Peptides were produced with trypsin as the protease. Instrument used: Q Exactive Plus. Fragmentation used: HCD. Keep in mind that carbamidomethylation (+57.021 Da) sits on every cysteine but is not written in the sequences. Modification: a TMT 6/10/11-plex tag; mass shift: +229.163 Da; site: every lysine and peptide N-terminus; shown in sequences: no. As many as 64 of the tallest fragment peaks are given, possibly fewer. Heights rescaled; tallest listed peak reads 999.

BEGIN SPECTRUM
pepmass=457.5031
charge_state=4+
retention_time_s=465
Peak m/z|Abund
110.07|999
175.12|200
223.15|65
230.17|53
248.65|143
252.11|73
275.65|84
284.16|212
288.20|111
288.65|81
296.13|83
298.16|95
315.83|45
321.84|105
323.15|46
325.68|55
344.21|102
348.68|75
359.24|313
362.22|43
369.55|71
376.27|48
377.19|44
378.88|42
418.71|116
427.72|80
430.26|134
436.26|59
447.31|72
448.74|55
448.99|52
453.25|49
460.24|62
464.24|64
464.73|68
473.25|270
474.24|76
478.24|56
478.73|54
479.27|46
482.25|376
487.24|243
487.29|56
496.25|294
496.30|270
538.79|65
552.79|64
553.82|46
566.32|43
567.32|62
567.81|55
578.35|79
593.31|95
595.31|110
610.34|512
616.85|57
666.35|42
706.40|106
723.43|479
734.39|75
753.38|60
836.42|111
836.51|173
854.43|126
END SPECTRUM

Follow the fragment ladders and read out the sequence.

Neutral precursor mass: 1825.983 Da, from m/z 457.5031 at charge 4+.

y series read C-terminus first; origin at water plus a proton (19.018):
y1 175.12: +156.10 = R
y2 288.20: +113.08 = L/I
y3 359.24: +71.04 = A
y4 496.30: +137.06 = H
y5 610.34: +114.04 = N
y6 723.43: +113.09 = L/I
y7 836.51: +113.08 = L/I
Whole peptide (MH+) minus the last y ion: 990.48 = a gap, left open

b ions in order from the N-terminus, measured from a proton (1.007):
b1 344.21: +343.20 = N with the terminal +229.16
b3 595.31: +251.10 = perhaps H + N (order unknown)
b5 753.38: +158.07 = perhaps A + S, or G + T (order unknown)
b6 854.43: +101.05 = T

Between the cleavages of b 854.43 and y 836.51, by the precursor mass: 137.06 = H

Combined: N{251.10}{158.07}THLLNHALR. These steps give only the mass of each gap. Any L could be I.

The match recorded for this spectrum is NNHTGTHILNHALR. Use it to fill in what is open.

NH accounts for the 251.10 gap (calc. 251.102).
TG accounts for the 158.07 gap (calc. 158.069).
Peptide mass: 1825.986 Da (calculated).

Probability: 99%
Matched peaks:
110.07	imm. H
175.12	y1
230.17	intact tag
248.65	y4++
252.11	internal NH
288.20	y2
296.13	internal HTG
298.16	b3++
323.15	internal NHA
344.21	b1
348.68	b4++
359.24	y3
362.22	y6++
377.19	b5++
418.71	b6-H2O++
427.72	b6++
430.26	a2
453.25	precursor-NH3++++
479.27	y4-NH3
487.24	b7-H2O++
487.29	y8++
496.25	b7++
496.30	y4
552.79	b8++
566.32	y10++
567.32	a3
593.31	y5-NH3
595.31	b3
610.34	y5
616.85	y11++
666.35	b10++
706.40	y6-NH3
723.43	y6
753.38	b5
836.42	b6-H2O
836.51	y7
854.43	b6